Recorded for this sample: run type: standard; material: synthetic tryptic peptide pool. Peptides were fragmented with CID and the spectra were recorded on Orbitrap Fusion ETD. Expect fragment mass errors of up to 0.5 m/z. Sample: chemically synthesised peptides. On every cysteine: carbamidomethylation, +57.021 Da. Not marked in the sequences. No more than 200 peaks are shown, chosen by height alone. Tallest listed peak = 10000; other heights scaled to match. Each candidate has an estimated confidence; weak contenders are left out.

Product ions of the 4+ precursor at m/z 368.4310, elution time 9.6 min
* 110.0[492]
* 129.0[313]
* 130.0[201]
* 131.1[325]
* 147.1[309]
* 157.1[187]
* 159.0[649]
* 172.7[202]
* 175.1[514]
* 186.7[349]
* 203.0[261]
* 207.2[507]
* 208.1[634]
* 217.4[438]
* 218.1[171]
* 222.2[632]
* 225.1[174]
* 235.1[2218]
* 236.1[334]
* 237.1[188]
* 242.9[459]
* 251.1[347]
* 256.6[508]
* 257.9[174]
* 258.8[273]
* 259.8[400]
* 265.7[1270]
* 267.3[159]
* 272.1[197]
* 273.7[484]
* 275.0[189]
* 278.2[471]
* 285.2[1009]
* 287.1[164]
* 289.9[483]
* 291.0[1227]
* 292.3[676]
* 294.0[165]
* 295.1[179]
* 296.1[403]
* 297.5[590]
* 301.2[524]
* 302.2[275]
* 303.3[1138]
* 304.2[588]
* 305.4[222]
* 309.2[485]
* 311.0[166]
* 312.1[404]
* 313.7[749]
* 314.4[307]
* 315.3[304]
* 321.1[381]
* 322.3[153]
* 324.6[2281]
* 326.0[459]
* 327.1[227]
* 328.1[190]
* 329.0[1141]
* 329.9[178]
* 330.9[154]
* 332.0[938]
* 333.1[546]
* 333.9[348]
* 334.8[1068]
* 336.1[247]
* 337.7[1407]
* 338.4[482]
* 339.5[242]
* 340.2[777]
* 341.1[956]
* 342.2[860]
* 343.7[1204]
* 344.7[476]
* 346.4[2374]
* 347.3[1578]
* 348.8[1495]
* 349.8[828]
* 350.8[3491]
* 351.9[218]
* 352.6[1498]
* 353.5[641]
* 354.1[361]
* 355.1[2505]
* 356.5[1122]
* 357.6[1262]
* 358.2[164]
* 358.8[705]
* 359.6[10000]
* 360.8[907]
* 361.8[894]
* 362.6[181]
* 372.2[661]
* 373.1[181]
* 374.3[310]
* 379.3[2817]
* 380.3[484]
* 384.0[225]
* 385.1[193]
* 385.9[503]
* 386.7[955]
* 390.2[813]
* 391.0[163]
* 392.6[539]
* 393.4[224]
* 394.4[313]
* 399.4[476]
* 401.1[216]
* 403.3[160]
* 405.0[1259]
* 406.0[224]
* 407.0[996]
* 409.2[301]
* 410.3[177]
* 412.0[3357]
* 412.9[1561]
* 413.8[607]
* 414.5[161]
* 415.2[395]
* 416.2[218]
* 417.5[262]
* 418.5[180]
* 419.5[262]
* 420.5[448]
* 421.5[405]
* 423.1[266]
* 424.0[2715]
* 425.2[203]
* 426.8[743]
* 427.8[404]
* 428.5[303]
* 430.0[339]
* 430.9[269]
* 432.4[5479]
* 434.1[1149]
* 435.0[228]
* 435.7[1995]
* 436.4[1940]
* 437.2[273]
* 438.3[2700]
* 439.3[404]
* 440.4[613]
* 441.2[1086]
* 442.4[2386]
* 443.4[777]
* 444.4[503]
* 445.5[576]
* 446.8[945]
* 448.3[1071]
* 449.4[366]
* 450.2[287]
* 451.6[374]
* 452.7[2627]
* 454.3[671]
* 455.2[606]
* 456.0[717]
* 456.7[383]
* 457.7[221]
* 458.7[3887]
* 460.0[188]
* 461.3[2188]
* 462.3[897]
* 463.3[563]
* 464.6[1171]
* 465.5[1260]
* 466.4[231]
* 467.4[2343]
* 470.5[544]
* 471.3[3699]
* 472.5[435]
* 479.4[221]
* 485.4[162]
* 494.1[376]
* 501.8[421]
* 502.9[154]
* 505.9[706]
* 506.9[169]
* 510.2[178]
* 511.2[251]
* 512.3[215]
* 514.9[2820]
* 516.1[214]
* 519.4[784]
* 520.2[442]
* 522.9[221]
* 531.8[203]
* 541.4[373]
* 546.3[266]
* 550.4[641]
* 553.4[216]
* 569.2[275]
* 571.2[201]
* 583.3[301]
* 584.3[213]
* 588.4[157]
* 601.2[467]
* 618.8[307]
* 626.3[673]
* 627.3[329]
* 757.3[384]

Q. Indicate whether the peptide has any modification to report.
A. Nope.

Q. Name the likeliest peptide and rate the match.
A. PHHASAIMGHQER (0.99)

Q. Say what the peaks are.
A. b(2) = 235.1; b(5)++ = 265.7; b(3) = 372.2; b(3) isotope = 373.1; y(6)++ = 379.3; y(3) = 432.4; y(7)++ = 435.7; y(12)+++ = 458.7; y(8)++ = 471.3; y(9)++ = 514.9; y(5) = 626.3; y(5) isotope = 627.3

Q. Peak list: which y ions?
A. y3, y5, y6, y7, y8, y9 and y12.

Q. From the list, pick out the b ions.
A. b2, b3 and b5.

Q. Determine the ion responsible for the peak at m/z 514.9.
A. The ion y(9)++ gives the peak at m/z 514.9; it corresponds to the last 9 residues (SAIMGHQER), charge 2+.